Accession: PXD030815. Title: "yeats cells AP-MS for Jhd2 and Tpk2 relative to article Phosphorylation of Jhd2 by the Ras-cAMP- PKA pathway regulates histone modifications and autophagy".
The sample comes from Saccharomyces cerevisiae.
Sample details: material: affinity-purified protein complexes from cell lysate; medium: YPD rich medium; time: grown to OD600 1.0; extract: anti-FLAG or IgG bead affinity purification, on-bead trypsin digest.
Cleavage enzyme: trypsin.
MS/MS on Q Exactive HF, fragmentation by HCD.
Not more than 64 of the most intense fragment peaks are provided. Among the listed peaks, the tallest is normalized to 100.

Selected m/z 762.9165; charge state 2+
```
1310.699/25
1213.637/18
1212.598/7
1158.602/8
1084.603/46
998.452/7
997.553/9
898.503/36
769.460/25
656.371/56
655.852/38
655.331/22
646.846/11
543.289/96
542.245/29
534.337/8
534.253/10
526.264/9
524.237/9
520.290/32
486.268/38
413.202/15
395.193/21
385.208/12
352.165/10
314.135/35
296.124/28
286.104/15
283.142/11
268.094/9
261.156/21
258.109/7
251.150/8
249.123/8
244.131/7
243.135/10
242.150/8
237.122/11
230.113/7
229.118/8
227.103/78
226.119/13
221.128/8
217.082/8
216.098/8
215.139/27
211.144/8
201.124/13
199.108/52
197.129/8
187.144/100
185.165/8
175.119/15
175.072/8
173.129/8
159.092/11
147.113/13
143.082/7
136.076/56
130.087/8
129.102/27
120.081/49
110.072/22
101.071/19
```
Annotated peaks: 147.113 -> y1; 261.156 -> y2; 486.268 -> y4; 543.289 -> y5; 656.371 -> y6; 769.460 -> y7; 898.503 -> y8; 1084.603 -> y10; 1213.637 -> y11; 1310.699 -> y12; 655.852 -> y12^2; 215.139 -> b2; 129.102 -> y1-H2O; 130.087 -> y1-NH3; 244.131 -> y2-NH3; 526.264 -> y5-NH3; 646.846 -> y12-H2O^2; 197.129 -> b2-H2O; 187.144 -> a2; 199.108 -> internal PE-CO; 201.124 -> internal VE-CO; 211.144 -> internal LP; 217.082 -> internal ES; 226.119 -> internal PQ; 227.103 -> internal PE; 229.118 -> internal VE; 243.135 -> internal EI; 283.142 -> internal GPQ; 296.124 -> internal PES-H2O; 314.135 -> internal PES; 413.202 -> internal PESV; 542.245 -> internal PESVE; 655.331 -> internal PESVEI; 101.071 -> immonium Q
Candidate: TLPESVEILGPQNK (prob. 99%)
Intensity explained: 70% | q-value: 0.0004 | Protein's organism: Saccharomyces cerevisiae | Observed mass: 1523.818 Da | Termini: one end was not made by the enzyme | Residues the ladder does not order: T1-L2, S5-V6, P11-Q12